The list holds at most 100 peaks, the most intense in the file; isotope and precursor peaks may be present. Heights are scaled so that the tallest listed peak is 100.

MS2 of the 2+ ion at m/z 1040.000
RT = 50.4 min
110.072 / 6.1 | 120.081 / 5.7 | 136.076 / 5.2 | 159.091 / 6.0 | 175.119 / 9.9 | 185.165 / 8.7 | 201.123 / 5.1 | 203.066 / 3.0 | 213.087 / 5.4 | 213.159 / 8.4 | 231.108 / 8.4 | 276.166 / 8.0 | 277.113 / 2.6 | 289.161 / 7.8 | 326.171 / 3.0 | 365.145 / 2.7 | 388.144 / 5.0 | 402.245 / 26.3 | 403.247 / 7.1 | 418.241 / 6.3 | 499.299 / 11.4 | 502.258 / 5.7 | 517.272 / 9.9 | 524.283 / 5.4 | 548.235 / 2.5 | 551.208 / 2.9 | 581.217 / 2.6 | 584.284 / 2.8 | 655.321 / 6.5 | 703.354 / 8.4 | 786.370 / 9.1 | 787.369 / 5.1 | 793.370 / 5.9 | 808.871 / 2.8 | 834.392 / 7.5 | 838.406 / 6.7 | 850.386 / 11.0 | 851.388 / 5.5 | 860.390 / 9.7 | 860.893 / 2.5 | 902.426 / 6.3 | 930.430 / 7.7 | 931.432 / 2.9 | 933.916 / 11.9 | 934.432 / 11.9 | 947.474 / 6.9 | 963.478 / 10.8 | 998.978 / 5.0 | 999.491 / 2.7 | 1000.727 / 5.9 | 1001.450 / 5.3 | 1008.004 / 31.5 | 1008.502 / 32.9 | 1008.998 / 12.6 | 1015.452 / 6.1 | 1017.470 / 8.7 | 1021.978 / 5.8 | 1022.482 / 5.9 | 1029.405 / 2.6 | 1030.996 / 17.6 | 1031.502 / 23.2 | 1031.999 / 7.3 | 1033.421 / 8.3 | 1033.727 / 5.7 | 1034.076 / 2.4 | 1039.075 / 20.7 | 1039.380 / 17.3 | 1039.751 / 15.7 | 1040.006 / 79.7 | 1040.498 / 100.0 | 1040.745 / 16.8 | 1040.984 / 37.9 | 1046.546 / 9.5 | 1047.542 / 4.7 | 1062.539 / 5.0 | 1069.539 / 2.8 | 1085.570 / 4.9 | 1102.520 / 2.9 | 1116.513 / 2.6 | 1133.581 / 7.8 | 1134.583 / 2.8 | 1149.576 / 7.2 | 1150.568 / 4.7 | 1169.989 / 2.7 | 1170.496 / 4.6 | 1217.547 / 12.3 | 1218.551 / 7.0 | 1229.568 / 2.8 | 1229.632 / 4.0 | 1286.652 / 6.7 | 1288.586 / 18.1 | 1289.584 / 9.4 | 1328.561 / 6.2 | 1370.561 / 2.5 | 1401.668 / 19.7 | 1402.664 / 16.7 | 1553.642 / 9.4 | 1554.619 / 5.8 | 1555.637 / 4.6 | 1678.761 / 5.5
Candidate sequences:
  VLFSGSSDHSVIM(+15.99)WDIGGR, probability 0.99
Formula: C91H139N25O29S | Intensity explained: 56% | Bond coverage: 13 of 18 | Residues whose order the peaks leave open: V1-L2, S4-S7
Ion assignments: 110.072 (imm(H)), 120.081 (imm(F)), 159.091 (imm(W)), 175.119 (y1), 185.165 (a2), 213.159 (b2), 289.161 (y3), 402.245 (y4), 403.247 (y4 iso1), 517.272 (y5), 703.354 (y6), 793.370 (b8), 850.386 (y7), 851.388 (y7 iso1), 860.390 (y16++), 860.893 (y16++ iso1), 930.430 (b9), 931.432 (b9 iso1), 933.916 (y17++), 963.478 (y8), 1008.004 (parent-CH4SO++), 1008.502 (parent-CH4SO++ iso1), 1008.998 (parent-CH4SO++ iso2), 1017.470 (b10), 1030.996 (parent-H2O++), 1031.502 (parent-H2O++ iso1), 1031.999 (parent-H2O++ iso2), 1040.006 (parent++), 1040.498 (parent++ iso1), 1062.539 (y9), 1085.570 (y10-CH4SO), 1116.513 (b11), 1149.576 (y10), 1229.632 (b12), 1286.652 (y11), 1401.668 (y12), 1402.664 (y12 iso1)

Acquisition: The sample was obtained from Homo sapiens. The peptides come from proteins digested with trypsin. Fragmentation mode: HCD.